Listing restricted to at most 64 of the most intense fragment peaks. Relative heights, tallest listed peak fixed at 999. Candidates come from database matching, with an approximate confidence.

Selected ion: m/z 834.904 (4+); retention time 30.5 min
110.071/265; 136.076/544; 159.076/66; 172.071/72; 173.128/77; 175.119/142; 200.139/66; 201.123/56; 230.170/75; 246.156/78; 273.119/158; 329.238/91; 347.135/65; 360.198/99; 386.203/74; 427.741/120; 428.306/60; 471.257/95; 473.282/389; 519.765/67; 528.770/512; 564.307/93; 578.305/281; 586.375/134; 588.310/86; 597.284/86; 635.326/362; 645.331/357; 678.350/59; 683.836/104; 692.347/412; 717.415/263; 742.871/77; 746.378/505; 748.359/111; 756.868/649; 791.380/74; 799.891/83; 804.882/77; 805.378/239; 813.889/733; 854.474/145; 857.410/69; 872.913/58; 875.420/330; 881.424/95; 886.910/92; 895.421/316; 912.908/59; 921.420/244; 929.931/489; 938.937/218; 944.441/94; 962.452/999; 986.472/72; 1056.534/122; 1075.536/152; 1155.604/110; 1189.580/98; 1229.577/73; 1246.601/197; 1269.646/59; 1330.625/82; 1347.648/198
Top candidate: [+229.1629]-VVGTMHSDVNNENYSITGNLSESGD[+14.0157]LNAR 40% / [+229.1629]-VVGTMHSDVNNENYSITGNLSE[+14.0157]SGDLNAR 15%
Observed mass: 3335.587 Da
Ions assigned for the leading candidate: y(1) (175.119); y(2) (246.156); y(3) (360.198); y(4) (473.282); y(7) (746.378); y(8) (875.420); y(9) (962.452); y(10) (1075.536); y(11) (1189.580); y(12) (1246.601); y(13) (1347.648); b(1) (329.238); b(2) (428.306); b(4) (586.375); b(5) (717.415); b(6) (854.474); b(6)^2+ (427.741); b(7)^2+ (471.257); b(8) (1056.534); b(8)^2+ (528.770); b(9) (1155.604); b(9)^2+ (578.305); b(10) (1269.646); b(10)^2+ (635.326); b(11)^2+ (692.347); b(12)^2+ (756.868); b(13)^2+ (813.889); b(14)^2+ (895.421); b(15)^2+ (938.937); y(8)-H2O (857.410); y(9)-H2O (944.441); y(12)-NH3 (1229.577); y(13)-NH3 (1330.625); b(8)-H2O^2+ (519.765); b(11)-NH3^2+ (683.836); b(12)-NH3^2+ (748.359); b(13)-H2O^2+ (804.882); b(13)-NH3^2+ (805.378); b(14)-NH3^2+ (886.910); b(15)-H2O^2+ (929.931); b(16)-H2O^2+ (986.472); internal-GT (159.076); internal-GN (172.071); internal-SI-CO (173.128); internal-SI (201.123); internal-TGN (273.119); internal-ITGN (386.203); immonium H (110.071); immonium Y (136.076); whole tag (230.170)

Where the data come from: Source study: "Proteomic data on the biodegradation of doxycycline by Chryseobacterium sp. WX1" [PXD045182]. Origin (species): Chryseobacterium sp. P567. Experimental condition: strain: WX1; material: cells; time: 24 h; medium: doxycycline degradation medium. Digest: trypsin. Precursors were fragmented using HCD; instrument: Orbitrap Exploris 480.